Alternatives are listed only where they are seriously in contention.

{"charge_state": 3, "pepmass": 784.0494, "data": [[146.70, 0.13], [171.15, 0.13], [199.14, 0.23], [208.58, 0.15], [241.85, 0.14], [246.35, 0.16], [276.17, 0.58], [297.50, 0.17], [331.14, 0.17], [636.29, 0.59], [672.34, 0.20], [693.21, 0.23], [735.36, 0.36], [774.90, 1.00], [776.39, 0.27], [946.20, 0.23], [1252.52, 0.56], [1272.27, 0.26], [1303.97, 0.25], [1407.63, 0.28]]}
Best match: VVISGFGDPLIC(cam)DNQVSTGDTR [low, 60%]
Measured neutral mass: 2349.126 Da
Peak identities:
* 171.15 = a2+
* 199.14 = b2+
* 276.17 = y2+
* 636.29 = y6+
* 735.36 = y7+
* 1252.52 = y11+

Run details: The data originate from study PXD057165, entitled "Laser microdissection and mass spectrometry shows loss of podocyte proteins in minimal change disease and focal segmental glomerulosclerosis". Sample origin: Homo sapiens. The sample: material: kidney glomeruli (laser-microdissected, FFPE biopsy); clinical group: minimal change disease. Proteins were proteolysed with trypsin. Mass spectrometer: Q Exactive.